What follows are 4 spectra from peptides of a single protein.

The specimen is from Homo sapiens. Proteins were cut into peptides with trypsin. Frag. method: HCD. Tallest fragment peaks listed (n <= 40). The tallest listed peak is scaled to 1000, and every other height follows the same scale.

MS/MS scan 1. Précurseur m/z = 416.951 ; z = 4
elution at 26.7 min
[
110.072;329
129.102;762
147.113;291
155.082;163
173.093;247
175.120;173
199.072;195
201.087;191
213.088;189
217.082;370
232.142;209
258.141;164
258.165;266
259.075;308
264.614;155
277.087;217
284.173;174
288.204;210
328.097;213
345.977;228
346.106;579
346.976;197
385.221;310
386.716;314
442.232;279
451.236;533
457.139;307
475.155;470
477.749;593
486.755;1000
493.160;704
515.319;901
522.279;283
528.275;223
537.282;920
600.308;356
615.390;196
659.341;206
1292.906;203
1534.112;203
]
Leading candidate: EM[+15.9949]SEVTAELHHTHK - high, 99%
Interpreted peaks: 110.072 imm. H, 129.102 y_1-H2O, 147.113 y_1, 155.082 internal TA-H2O, 173.093 internal TA, 199.072 internal SE-H2O, 201.087 internal AE, 213.088 b_2-CH4SO, 217.082 internal SE, 259.075 b_2-H2O, 277.087 b_2, 284.173 y_2, 346.106 b_3-H2O, 385.221 y_3, 386.716 y_6^2+, 442.232 y_7-H2O^2+, 451.236 y_7^2+, 475.155 b_4-H2O, 477.749 y_8-H2O^2+, 486.755 y_8^2+, 493.160 b_4, 522.279 y_4, 528.275 y_9-H2O^2+, 537.282 y_9^2+, 659.341 y_5

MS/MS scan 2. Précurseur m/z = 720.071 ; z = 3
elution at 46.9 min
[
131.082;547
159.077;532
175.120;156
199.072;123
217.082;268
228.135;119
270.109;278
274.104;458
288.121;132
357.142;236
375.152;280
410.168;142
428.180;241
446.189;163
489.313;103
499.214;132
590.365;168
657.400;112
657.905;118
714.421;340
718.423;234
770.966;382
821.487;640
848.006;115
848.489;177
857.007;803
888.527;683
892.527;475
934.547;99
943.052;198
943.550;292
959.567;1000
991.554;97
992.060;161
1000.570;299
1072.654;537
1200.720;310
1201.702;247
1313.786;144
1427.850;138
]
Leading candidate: SADTAATLNLQIAGLQTSVKR - high, 99%
Interpreted peaks: 131.082 a_2, 159.077 b_2, 175.120 y_1, 199.072 internal DT-H2O, 217.082 internal DT, 228.135 internal LN, 270.109 internal ADT-H2O, 274.104 b_3, 288.121 internal ADT, 357.142 b_4-H2O, 375.152 b_4, 428.180 b_5-H2O, 446.189 b_5, 489.313 y_4, 499.214 b_6-H2O, 590.365 y_5, 657.400 y_12^2+, 657.905 y_12^2+ isotope, 714.421 y_13^2+, 718.423 y_6, 770.966 y_14^2+, 821.487 y_15^2+, 848.006 y_16-H2O^2+, 848.489 y_16-NH3^2+, 857.007 y_16^2+, 888.527 y_8, 892.527 y_17^2+, 934.547 y_18-NH3^2+, 943.052 y_18^2+, 943.550 y_18^2+ isotope, 959.567 y_9, 991.554 y_19-H2O^2+, 992.060 y_19-NH3^2+, 1000.570 y_19^2+, 1072.654 y_10, 1200.720 y_11, 1313.786 y_12, 1427.850 y_13

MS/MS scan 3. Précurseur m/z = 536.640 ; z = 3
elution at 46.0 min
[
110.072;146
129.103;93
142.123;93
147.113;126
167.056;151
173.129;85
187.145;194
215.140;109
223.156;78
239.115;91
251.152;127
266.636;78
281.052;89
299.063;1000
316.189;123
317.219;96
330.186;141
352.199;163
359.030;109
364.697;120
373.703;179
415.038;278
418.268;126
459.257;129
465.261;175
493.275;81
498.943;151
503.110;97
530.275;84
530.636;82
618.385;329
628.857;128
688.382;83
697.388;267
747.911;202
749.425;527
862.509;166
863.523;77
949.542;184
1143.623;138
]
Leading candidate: ITHLGHSLMSLTGLK - high, 99%
Interpreted peaks: 110.072 imm. H, 129.103 y_1-H2O, 147.113 y_1, 187.145 a_2, 215.140 b_2, 223.156 internal HL-CO, 239.115 internal TH, 251.152 internal HL, 317.219 y_3, 330.186 b_6^2+, 352.199 b_3, 364.697 b_7-H2O^2+, 373.703 b_7^2+, 418.268 y_4, 465.261 y_13^3+, 498.943 y_14^3+, 530.275 b_10-H2O^2+, 530.636 precursor-H2O^3+, 618.385 y_6, 628.857 y_12^2+, 688.382 y_13-H2O^2+, 697.388 y_13^2+, 747.911 y_14^2+, 749.425 y_7, 862.509 y_8, 949.542 y_9, 1143.623 y_11

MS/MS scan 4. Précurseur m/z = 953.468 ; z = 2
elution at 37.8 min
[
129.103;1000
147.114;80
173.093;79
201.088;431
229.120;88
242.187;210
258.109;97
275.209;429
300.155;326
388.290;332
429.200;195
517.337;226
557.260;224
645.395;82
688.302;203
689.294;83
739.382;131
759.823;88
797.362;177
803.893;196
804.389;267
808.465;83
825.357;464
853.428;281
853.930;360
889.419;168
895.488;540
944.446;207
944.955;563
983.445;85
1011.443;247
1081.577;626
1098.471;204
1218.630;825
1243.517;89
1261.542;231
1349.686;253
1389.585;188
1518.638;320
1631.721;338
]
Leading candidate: AEVEQMHWSYQELKK - high, 99%
Interpreted peaks: 129.103 y_1-H2O, 147.114 y_1, 173.093 a_2, 201.088 b_2, 229.120 internal EV, 242.187 internal LK, 258.109 internal EQ, 275.209 y_2, 300.155 b_3, 388.290 y_3, 429.200 b_4, 517.337 y_4, 557.260 b_5, 645.395 y_5, 688.302 b_6, 759.823 b_12^2+, 797.362 a_7, 803.893 y_12^2+, 804.389 y_12^2+ isotope, 808.465 y_6, 825.357 b_7, 853.428 y_13^2+, 853.930 y_13^2+ isotope, 895.488 y_7, 944.446 precursor-H2O^2+, 944.955 precursor-NH3^2+, 983.445 a_8, 1011.443 b_8, 1081.577 y_8, 1098.471 b_9, 1218.630 y_9, 1243.517 b_10-H2O, 1261.542 b_10, 1349.686 y_10, 1389.585 b_11, 1518.638 b_12, 1631.721 b_13

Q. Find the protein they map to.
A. Centrosomal protein of 72 kDa (CEP72, Q9P209).

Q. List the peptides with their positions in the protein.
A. ITHLGHSLMSLTGLK (43-57), EMSEVTAELHHTHK (498-511), SADTAATLNLQIAGLQTSVKR (543-563), AEVEQMHWSYQELKK (615-629).

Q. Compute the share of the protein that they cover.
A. Of 647 residues, they cover 65 (10%).